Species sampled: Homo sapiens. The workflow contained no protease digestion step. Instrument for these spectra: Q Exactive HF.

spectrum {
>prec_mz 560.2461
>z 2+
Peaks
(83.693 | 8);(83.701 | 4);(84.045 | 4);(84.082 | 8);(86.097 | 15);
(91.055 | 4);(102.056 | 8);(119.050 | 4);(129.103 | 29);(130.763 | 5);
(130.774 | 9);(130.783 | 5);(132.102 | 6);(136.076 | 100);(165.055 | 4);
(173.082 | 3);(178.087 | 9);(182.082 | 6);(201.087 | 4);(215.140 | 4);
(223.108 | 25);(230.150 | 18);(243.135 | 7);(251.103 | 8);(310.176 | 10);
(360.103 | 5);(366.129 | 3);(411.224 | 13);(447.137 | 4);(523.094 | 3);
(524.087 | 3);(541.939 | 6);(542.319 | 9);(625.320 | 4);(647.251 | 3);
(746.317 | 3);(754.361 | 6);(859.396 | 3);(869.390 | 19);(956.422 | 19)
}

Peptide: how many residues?
The peptide is 9 residues long.

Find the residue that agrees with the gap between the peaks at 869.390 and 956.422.
Delta = 87.032; match: serine (S) (residue mass 87.032).

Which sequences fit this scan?
YSDEDVTKY (prob. 99%)

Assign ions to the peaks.
84.045 -> immonium E-H2O; 84.082 -> immonium K-NH3; 102.056 -> immonium E; 136.076 -> immonium Y; 182.082 -> y1; 223.108 -> a2; 230.150 -> internal TK; 251.103 -> b2; 310.176 -> y2; 360.103 -> internal DED; 366.129 -> b3; 411.224 -> y3; 447.137 -> internal SDED; 625.320 -> y5; 754.361 -> y6; 869.390 -> y7; 956.422 -> y8

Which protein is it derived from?
Protein sidekick-2 (SDK2, Q58EX2), residues 2025 to 2033.

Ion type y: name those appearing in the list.
y1, y2, y3, y5, y6, y7 and y8.

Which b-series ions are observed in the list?
b2 and b3.